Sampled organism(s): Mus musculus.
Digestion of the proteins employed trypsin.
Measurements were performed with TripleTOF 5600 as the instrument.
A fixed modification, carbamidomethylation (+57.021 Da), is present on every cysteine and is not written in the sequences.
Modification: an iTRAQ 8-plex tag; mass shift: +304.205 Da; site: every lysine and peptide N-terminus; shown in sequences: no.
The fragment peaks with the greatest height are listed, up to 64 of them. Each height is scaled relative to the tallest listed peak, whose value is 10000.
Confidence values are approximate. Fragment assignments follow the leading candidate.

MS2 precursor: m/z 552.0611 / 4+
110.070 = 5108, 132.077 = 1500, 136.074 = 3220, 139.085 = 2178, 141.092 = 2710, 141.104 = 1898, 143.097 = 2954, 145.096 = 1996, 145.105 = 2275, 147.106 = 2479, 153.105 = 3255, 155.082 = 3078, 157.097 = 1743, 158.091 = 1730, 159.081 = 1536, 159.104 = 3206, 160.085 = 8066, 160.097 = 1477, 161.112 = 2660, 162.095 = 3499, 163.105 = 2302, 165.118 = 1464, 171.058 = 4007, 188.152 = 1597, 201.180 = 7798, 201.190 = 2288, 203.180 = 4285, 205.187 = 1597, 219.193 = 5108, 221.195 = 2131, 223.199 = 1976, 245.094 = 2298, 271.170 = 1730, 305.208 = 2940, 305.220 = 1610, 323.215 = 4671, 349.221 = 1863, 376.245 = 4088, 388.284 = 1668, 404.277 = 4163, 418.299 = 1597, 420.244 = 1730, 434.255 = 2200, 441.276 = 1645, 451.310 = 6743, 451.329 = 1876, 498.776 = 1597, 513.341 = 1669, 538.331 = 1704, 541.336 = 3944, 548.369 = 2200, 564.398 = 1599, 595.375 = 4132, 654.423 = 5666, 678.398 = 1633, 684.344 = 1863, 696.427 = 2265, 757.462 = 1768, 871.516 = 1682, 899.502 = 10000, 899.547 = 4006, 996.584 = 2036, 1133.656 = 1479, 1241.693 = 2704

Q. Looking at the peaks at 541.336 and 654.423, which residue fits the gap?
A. The separation is 113.087, consistent with leucine or isoleucine (L/I) at residue mass 113.084.

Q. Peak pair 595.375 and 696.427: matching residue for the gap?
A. Spacing 101.052 -> threonine (T), residue mass 101.048.

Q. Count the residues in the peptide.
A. Residues: 15.

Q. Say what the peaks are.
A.
451.310: y1
595.375: y3
696.427: y4
404.277: b1
541.336: b2
271.170: b2++
654.423: b3
899.502: b5
498.776: b6++
678.398: y4-H2O
513.341: a2
110.070: imm H
305.208: cleaved tag

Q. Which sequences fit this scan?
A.
#1 VHLMNPM(ox)VPGLTGSK, almost certain, 98%

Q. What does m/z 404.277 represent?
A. Peak m/z 404.277 -> b1: the first residue (V), charge 1+.

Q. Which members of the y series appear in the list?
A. y1, y3 and y4.